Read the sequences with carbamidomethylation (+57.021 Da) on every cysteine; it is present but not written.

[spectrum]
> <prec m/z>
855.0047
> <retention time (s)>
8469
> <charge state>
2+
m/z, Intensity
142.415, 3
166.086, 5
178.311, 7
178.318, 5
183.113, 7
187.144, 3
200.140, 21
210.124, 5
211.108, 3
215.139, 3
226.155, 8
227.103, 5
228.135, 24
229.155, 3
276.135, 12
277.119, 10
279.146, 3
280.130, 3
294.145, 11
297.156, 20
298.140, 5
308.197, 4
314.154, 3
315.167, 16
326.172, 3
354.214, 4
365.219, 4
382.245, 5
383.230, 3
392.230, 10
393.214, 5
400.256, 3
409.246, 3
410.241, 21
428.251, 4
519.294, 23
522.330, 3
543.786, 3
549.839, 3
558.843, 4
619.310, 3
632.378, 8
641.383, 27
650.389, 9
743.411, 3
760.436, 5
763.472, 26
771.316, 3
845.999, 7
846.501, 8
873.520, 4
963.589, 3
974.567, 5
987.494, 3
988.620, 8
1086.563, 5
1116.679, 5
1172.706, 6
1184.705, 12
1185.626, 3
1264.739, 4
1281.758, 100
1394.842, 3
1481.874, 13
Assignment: QVSLPPLTIQLPKQF
Probability correct: 99%
Modified residues: none | Chemical formula: C81H133N19O21 | Calculated monoisotopic mass: 1707.9923 Da | Mass error: +1.5 ppm
Fragment ions: y1 +F (166.09) | y2 +Q (294.15) | y4 +PK (519.29) | y5 +L (632.38) | y6 +Q (760.44) | y7 +I (873.52) | y8 +T (974.57) | y10 +PL (1184.71) | y11 +P (1281.76) | y11++ (641.38) | y12 +L (1394.84) | y13 +S (1481.87) | b2 +QV (228.14) | b3 +S (315.17) | b4 +L (428.25) | y2-H2O (276.14) | y2-NH3 (277.12) | y6-NH3 (743.41) | y11-NH3 (1264.74) | b2-H2O (210.12) | b2-NH3 (211.11) | b3-H2O (297.16) | b3-NH3 (298.14) | b4-H2O (410.24) | b11-H2O (1172.71) | a2 (200.14) | a4 (400.26) | parent-H2O++ (846.00) | internal LT-CO (187.14) | internal LT (215.14) | internal PK (226.16) | internal LPP (308.20) | internal PKQ (354.21) | internal PPLT (409.25) | internal PPLTI (522.33) | internal PPLTIQ (650.39) | parent-H2O++ iso1 (846.50)

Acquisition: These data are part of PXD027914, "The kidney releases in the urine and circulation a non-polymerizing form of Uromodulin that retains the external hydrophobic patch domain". The biological material was derived from Homo sapiens. Conditions of this sample: method: Orbitrap Fusion Lumos, chymotrypsin digest, EThcD. The protease here was chymotrypsin. Fragment ions were generated by HCD.